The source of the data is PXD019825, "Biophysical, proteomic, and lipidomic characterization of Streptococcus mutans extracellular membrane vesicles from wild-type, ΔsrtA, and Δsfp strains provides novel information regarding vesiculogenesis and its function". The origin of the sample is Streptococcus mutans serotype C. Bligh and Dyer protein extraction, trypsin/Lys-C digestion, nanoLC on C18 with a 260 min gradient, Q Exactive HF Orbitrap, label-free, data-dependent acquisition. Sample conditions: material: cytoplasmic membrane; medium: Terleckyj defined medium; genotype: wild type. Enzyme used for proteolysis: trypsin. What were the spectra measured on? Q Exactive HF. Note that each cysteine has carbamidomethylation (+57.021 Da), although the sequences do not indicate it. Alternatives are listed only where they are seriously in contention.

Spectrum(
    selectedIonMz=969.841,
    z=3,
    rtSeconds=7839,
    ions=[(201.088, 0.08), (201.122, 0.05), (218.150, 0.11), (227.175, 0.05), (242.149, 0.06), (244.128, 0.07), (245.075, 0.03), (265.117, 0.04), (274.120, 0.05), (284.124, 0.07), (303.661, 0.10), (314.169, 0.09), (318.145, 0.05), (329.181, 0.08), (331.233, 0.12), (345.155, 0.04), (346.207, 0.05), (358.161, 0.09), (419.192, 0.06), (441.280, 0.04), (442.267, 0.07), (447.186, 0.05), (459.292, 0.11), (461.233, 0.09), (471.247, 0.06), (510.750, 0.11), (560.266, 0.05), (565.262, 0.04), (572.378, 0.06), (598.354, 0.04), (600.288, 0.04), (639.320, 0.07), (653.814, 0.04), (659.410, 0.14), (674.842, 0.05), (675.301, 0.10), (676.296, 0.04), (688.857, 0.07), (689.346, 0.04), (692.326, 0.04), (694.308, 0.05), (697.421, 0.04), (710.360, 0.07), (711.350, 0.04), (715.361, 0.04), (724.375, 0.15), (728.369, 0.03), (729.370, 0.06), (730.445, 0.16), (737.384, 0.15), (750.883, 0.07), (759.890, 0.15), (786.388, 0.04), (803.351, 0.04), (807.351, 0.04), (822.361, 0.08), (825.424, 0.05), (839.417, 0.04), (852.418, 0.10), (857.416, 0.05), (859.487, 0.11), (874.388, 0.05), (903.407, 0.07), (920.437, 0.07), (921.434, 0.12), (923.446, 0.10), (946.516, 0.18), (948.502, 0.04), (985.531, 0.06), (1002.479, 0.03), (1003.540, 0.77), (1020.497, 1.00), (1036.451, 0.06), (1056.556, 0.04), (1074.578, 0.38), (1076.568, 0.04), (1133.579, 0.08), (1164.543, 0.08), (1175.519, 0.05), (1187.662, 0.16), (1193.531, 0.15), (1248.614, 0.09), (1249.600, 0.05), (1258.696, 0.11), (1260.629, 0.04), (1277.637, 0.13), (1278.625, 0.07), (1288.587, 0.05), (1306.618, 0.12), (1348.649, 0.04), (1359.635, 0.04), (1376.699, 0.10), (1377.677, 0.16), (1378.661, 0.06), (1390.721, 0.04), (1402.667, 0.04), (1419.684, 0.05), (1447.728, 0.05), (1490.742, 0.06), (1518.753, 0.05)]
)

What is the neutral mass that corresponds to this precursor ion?
That works out to 2906.501 Da: (m/z − 1.00728) × 3.

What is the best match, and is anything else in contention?
ATYTQEQVDKIVAAMALAGSEASLQLAK
How sure: confident

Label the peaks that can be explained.
y10 at 1003.540 | y11 at 1074.578 | y9 at 946.516 | y12 at 1187.662 | y7 at 730.445 | b13^2 at 724.375 | b14^2 at 759.890 | y6 at 659.410 | b11 at 1277.637 | y3 at 331.233 | b8 at 921.434 | y13 at 1258.696 | y8 at 859.487 | y4 at 459.292 | y2 at 218.150 | b16-NH3^2 at 852.418 | b12 at 1376.699 | int EA at 201.088 | b10 at 1164.543 | int SLQ at 329.181 | b7 at 822.361 | b8-H2O at 903.407 | b11^2 at 639.320 | b12^2 at 688.857 | int DK at 244.128 | y4-NH3 at 442.267 | b14-H2O^2 at 750.883 | int LQ at 242.149 | y10-H2O at 985.531 | y5 at 572.378 | b4-H2O at 419.192 | b9 at 1036.451 | int AAM at 274.120 | b15^2 at 825.424 | b14 at 1518.753 | y2-NH3 at 201.122 | b13 at 1447.728 | b6 at 694.308 | b3-H2O at 318.145 | b13-H2O^2 at 715.361 | int TY at 265.117 | y11-H2O at 1056.556 | b11-NH3 at 1260.629 | b6-H2O at 676.296 | y4-H2O at 441.280 | b5 at 565.262

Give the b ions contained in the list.
b5, b6, b7, b8, b9, b10, b11, b12, b13, b14 and b15.

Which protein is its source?
Aldehyde-alcohol dehydrogenase (adhE, A0AAX1K2M4), residues 35 to 62.

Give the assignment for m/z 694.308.
m/z 694.308 is due to b6, that is, the first 6 residues (ATYTQE), charge 1+.

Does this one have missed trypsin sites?
Cleavage was missed after K10, for a total of 1.